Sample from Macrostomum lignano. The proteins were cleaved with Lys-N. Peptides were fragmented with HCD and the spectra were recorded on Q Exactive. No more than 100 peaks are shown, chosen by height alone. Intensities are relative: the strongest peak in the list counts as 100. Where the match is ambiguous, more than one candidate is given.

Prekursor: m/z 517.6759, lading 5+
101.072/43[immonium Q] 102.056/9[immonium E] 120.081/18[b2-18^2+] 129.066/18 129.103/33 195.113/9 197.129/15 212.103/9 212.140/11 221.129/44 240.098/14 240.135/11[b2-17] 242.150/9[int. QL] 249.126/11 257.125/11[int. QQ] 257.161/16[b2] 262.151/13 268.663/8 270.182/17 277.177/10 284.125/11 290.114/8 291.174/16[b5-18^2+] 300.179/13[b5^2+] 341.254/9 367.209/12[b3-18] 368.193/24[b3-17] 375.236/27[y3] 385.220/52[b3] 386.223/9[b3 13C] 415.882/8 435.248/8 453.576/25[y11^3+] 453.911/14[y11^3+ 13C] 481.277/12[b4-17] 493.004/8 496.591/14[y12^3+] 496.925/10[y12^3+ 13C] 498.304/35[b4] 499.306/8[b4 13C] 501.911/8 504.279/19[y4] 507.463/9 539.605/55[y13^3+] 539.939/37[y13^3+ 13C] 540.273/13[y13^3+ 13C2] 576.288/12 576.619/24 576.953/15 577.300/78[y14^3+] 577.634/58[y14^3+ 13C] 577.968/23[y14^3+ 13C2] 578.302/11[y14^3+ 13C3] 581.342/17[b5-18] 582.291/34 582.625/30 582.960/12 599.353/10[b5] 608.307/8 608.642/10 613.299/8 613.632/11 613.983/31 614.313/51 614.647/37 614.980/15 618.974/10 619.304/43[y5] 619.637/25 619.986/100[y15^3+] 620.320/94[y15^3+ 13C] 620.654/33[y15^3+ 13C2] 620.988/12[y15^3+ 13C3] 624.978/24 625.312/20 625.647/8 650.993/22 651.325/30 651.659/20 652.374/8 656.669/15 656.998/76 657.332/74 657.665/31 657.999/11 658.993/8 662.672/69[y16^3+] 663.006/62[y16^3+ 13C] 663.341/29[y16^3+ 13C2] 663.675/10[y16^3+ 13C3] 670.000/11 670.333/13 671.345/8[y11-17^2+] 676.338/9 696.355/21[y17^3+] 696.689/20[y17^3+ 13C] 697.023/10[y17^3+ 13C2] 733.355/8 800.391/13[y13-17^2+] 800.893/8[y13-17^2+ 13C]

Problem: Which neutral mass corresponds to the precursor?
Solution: 2583.343 Da, found by subtracting 1.00728 from the m/z and multiplying the difference by 5.

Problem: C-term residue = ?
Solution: L/I = leucine or isoleucine.

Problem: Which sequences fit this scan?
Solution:
#1 KQQLTQQLEEARRNLEDESRL - 99%

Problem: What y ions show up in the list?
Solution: y3, y4, y5, y11, y12, y13, y14, y15, y16 and y17.

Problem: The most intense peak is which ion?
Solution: m/z 619.986 is labelled y15^3+, which refers to the last 15 residues (QLEEARRNLEDESRL), charge 3+.

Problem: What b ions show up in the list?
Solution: b2, b3, b4 and b5.

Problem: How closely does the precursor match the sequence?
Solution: The calculated m/z equals 517.6746; accordingly, the error equals +2.6 ppm.